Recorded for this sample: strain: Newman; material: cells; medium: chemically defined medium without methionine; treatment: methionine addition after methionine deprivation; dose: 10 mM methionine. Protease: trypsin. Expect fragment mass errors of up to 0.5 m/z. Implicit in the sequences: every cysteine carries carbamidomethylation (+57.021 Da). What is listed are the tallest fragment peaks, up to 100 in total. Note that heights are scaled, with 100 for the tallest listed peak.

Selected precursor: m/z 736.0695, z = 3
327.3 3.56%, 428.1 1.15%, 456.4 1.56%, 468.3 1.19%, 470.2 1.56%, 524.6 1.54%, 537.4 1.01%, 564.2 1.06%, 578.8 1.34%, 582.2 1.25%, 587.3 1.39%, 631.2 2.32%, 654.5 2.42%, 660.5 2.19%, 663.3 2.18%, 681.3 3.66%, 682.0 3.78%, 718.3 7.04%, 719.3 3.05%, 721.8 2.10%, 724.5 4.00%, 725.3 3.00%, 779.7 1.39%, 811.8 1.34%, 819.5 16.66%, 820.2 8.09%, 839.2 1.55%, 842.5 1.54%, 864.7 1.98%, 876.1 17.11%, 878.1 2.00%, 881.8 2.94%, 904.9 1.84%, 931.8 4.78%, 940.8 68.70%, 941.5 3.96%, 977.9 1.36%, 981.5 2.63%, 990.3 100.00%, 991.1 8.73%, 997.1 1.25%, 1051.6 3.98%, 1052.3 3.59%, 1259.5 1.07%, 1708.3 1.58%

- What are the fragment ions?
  {"718.3": "y6", "631.2": "y11++", "681.3": "y12++", "819.5": "y14++", "876.1": "y15++", "940.8": "y16++", "990.3": "y17++", "660.5": "y17+++", "327.3": "b3", "719.3": "y6 13C"}

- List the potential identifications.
  - NLVEIYLTSIIDNLHNAQK[+8.0142]	0.99

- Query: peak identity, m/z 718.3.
  The ion at m/z 718.3 is y6, corresponding to the last 6 residues (LHNAQK), charge 1+.

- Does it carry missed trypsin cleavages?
  No site was missed.

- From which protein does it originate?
  Type VII secretion system accessory factor EsaA (esaA, P0C049), residues 159 to 177.

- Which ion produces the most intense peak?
  The ion observed at m/z 990.3 is y17++. It represents the last 17 residues (VEIYLTSIIDNLHNAQK), charge 2+.